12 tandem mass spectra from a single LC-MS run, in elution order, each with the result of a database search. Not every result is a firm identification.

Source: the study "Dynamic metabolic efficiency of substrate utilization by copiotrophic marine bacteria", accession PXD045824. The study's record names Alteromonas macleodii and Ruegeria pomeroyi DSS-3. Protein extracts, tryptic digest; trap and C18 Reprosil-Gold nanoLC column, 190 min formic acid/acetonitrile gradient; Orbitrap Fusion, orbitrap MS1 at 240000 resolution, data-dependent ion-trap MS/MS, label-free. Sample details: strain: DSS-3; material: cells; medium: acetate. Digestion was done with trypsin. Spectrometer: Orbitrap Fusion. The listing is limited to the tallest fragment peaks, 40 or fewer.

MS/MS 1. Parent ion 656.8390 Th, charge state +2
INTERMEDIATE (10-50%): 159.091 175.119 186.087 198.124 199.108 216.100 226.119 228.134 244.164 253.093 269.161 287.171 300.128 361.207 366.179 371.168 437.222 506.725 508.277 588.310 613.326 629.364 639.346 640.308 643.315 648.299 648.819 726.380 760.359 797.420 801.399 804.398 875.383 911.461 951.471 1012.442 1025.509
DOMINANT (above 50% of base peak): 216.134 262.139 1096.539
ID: SKANNAAFFVDK at M+1
Confidence in the match: 99%
Lower-ranked matches: none close
Share of listed intensity explained: 62%; Backbone bonds with an ion: 8 of 11; Species: Ruegeria pomeroyi
Fragment annotation: y2 at 262.139, b2 at 216.134, y10 at 1096.539, y4 at 508.277, y3 at 361.207, b3-H2O at 269.161, y6 at 726.380, b3 at 287.171, y9 at 1025.509, y7 at 797.420, b8 at 804.398, b2-H2O at 198.124, int. ANNA at 371.168, b2-NH3 at 199.108, int. AN at 186.087, y8 at 911.461, b9 at 951.471, int. AFF at 366.179, int. ANN at 300.128, b7-NH3 at 640.308

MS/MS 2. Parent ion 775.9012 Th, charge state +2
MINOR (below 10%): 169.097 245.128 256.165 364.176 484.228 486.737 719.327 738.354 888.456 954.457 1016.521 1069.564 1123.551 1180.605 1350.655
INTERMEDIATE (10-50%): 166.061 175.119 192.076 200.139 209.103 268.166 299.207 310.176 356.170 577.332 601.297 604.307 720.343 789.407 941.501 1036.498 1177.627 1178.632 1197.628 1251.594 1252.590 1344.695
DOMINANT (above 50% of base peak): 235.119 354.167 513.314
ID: AKVSQGFIDSVQDR at M+1
Confidence in the match: 90%
Lower-ranked matches: none close
Share of listed intensity explained: 20%; Backbone bonds with an ion: 6 of 13; Species: Ruegeria pomeroyi
Fragment annotation: y1 at 175.119, y11 isotope at 1252.590, y11 at 1251.594, b2 at 200.139, y5 at 604.307, y9 at 1036.498, b3 at 299.207, y12 at 1350.655, b10-NH3 at 1016.521, y6 at 719.327

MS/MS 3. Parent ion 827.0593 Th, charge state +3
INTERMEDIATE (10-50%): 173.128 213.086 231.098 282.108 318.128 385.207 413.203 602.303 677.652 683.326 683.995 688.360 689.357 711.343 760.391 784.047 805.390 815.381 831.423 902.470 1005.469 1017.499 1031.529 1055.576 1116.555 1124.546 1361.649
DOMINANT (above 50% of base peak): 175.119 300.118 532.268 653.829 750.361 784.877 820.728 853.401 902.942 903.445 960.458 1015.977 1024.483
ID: ETSIQDVHFDKDSNRGEITMR at M+1
Confidence in the match: 99%
Lower-ranked matches: none close
Share of listed intensity explained: 66%; Backbone bonds with an ion: 11 of 20; Species: Ruegeria pomeroyi
Fragment annotation: y14++ at 853.401, y11++ at 653.829, y9++ at 532.268, y15++ isotope at 903.445, y16++ at 960.458, b3-H2O at 300.118, y1 at 175.119, y13++ at 784.877, y17++ at 1024.483, p-H2O+++ at 820.728, y15++ at 902.942, y17-NH3++ at 1015.977, b2-H2O at 213.086, y12++ at 711.343, b3 at 318.128, y19++ at 1124.546, b4-H2O at 413.203, b2 at 231.098

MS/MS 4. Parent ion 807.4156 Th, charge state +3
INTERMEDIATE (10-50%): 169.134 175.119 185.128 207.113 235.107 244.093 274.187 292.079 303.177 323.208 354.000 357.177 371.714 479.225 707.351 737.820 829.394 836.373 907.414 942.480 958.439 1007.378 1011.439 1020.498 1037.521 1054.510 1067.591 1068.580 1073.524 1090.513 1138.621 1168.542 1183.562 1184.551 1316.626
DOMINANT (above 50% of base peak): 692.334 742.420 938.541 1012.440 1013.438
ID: TPGGPDSLSLEN(+0.98)IAEPVPGKGEVR
Confidence in the match: 50%
Lower-ranked matches: TPGGPDSLSLENIAEPVPGKGEVR at M+1, probability 40%
A deamidated peptide is hard to tell from a heavier isotope of the unmodified one.
Species: Ruegeria pomeroyi
Fragment annotation (first sequence): y9 at 938.541, y7 at 742.420, y7++ at 371.714, y1 at 175.119, y11 at 1138.621, y10 at 1067.591, b11 at 1054.510, y2 at 274.187

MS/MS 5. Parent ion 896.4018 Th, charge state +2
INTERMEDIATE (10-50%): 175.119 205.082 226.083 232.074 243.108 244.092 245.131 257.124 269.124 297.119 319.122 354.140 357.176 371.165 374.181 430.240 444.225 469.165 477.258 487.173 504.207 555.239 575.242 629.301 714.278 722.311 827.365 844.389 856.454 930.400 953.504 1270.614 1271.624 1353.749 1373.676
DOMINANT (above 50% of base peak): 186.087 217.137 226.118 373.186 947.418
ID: MLENEGGLPQFAGQGGAD at M+1
Confidence in the match: 90%
Lower-ranked matches: none close
Share of listed intensity explained: 60%; Backbone bonds with an ion: 8 of 17; Species: Ruegeria pomeroyi
Fragment annotation: y10 at 947.418, int. GGA at 186.087, a2 at 217.137, int. PQF at 373.186, b8-NH3 at 827.365, int. PQFA at 444.225, y2 at 205.082, y4 at 319.122, int. PQFAGQ at 629.301, y3-H2O at 244.092, y6 at 504.207, b2 at 245.131, y7 at 575.242, y10-NH3 at 930.400, int. GQG at 243.108, b3 at 374.181, b7-NH3 at 714.278, b8 at 844.389, y8 at 722.311, int. LEN at 357.176, y6-NH3 at 487.173, int. AGQ at 257.124

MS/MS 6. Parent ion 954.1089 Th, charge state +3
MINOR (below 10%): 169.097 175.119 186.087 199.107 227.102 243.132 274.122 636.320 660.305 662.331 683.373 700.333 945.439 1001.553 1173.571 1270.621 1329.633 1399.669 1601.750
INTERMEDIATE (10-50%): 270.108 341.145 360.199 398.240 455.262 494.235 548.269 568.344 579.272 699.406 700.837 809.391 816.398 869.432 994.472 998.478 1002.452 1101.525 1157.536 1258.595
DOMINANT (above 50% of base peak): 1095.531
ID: LHDQPAFGQYIEMAYPEGEDLGPGPK at M+1
Confidence in the match: 99%
Lower-ranked matches: none close
Share of listed intensity explained: 73%; Backbone bonds with an ion: 16 of 25; Species: Ruegeria pomeroyi
Fragment annotation: y11 at 1095.531, y5 at 455.262, y11++ at 548.269, y9 at 869.432, y12 at 1258.595, b10 at 1157.536, y4 at 398.240, b10++ at 579.272, y6 at 568.344, b9 at 994.472, y10 at 998.478, int. DQP at 341.145, b4 at 494.235, b7 at 809.391, b12++ isotope at 700.837, b12 at 1399.669, y13 at 1329.633, y7 at 683.373, b12++ at 700.333, b6 at 662.331, int. GQ at 186.087, b11 at 1270.621, int. PE at 227.102, int. PE-CO at 199.107, b14 at 1601.750, int. PA at 169.097, int. IE at 243.132

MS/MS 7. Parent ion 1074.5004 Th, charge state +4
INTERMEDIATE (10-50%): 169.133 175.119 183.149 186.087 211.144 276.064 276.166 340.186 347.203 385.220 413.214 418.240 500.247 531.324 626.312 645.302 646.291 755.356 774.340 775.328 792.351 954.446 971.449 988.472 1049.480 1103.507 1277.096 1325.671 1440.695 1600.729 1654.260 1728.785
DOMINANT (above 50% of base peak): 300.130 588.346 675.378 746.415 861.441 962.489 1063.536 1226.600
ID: no reliable match

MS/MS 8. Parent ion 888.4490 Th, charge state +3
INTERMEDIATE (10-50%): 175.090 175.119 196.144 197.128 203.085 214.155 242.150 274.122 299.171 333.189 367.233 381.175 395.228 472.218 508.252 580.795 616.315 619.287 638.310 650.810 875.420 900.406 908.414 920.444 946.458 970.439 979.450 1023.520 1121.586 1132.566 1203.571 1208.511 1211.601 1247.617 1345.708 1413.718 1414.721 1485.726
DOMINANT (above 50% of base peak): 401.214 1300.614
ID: QIGIEALNAMHALPPADYALGDPER at M+1
Confidence in the match: 85%
Lower-ranked matches: none of these, probability 15%
Share of listed intensity explained: 56%; Backbone bonds with an ion: 7 of 24; Species: Ruegeria pomeroyi
Fragment annotation: y3 at 401.214, y12 at 1300.614, a2 at 214.155, y12++ at 650.810, y1 at 175.119, int. AM at 203.085, y8 at 920.444, y11 at 1203.571, b11-H2O++ at 580.795, b12-H2O++ at 616.315, b10-H2O at 1023.520, int. AM-CO at 175.090, b3 at 299.171, int. PPAD at 381.175, b4-NH3 at 395.228, b2 at 242.150

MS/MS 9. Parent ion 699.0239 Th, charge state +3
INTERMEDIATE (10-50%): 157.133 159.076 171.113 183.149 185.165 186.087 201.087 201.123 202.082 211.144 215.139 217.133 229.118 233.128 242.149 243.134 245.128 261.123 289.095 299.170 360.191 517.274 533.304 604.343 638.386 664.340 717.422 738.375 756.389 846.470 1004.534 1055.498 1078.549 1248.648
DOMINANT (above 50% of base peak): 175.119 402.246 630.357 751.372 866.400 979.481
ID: LEQGIGSAPYVLDSFDINR at M+1
Confidence in the match: 99%
Lower-ranked matches: none close
Share of listed intensity explained: 64%; Backbone bonds with an ion: 10 of 18; Species: Ruegeria pomeroyi
Fragment annotation: y7 at 866.400, y6 at 751.372, y8 at 979.481, y1 at 175.119, y3 at 402.246, y4 at 517.274, int. PY at 261.123, int. PY-CO at 233.128, y5 at 664.340, b8 at 756.389, a2 at 215.139, int. GI at 171.113, b8-H2O at 738.375, int. LD-CO at 201.123, int. LD at 229.118, b2 at 243.134, int. PYV at 360.191, y9 at 1078.549, int. SA at 159.076, int. QG at 186.087, int. QGI at 299.170

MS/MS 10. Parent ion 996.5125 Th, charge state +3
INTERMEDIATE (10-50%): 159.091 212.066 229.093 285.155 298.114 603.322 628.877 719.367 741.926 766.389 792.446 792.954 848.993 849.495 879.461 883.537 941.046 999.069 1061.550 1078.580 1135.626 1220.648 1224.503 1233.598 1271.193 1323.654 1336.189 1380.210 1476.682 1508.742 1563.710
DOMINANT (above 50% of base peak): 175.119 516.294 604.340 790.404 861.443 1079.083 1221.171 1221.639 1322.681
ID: NNSETGNIC(+57.02)DAILTPEPGRITFPILSR at M+2
Confidence in the match: 90%
Lower-ranked matches: none close
Share of listed intensity explained: 40%; Backbone bonds with an ion: 10 of 26; Species: Ruegeria pomeroyi
Fragment annotation: y19++ isotope at 1079.083, y1 at 175.119, y13++ at 741.926, y11++ at 628.877, b2 at 229.093, y15++ isotope at 849.495, y17++ at 941.046, y23++ at 1271.193, y14++ isotope at 792.954, y19++ at 1078.580, int. GNI at 285.155, b2-NH3 at 212.066, y14++ at 792.446, y15++ at 848.993, b3-H2O at 298.114, y22++ at 1220.648

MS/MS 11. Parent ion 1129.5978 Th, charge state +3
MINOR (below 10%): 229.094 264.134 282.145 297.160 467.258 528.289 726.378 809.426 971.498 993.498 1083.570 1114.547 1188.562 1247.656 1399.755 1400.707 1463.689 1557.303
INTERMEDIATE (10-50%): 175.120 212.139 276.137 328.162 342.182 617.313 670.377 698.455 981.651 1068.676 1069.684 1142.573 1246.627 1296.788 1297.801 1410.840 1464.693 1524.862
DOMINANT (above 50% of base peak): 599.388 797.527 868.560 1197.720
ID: M(+15.99)KPPFPAGAGLYGC(+57.02)PTTVNNVESIAVVPTILR at M+1
Confidence in the match: 99%
Lower-ranked matches: none close
Share of listed intensity explained: 82%; Backbone bonds with an ion: 16 of 31; Species: Ruegeria pomeroyi
Fragment annotation: y11 at 1197.720, y5 at 599.388, y8 at 868.560, y7 at 797.527, y6 at 698.455, y14 at 1524.862, y10 isotope at 1069.684, y10 at 1068.676, y1 at 175.120, y12 isotope at 1297.801, y9 at 981.651, b2-CH4SO at 212.139, y12 at 1296.788, b2 at 276.137, b5 at 617.313, int. PPF at 342.182, b14 isotope at 1464.693, y13 at 1410.840, int. VNN at 328.162, b12 at 1246.627, b14 at 1463.689, int. NN at 229.094, b11 at 1083.570, int. PAGAGL at 467.258

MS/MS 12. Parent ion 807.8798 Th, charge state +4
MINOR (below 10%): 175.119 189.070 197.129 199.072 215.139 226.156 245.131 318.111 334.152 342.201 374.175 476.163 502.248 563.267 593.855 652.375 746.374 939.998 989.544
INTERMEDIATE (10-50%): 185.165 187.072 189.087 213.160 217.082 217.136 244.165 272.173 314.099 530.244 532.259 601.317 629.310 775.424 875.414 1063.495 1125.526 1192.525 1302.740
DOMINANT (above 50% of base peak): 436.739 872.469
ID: DTDSGIASYAAPEKDLYEMGEIPPMGFVPK
Confidence in the match: 60%
Lower-ranked matches: none of these, probability 40%
Fragment annotation: y8 at 872.469, y8++ at 436.739, y2 at 244.165, int. PPMGFV at 629.310, int. PPMGF at 530.244, b2 at 217.082, y7 at 775.424, a2 at 189.087, int. GE at 187.072, int. PMGFV at 532.259, b3-H2O at 314.099, int. EMG at 318.111, int. PEKDLY at 746.374, b2-H2O at 199.072, b5 at 476.163, y2-H2O at 226.156, int. VP at 197.129, int. MG at 189.070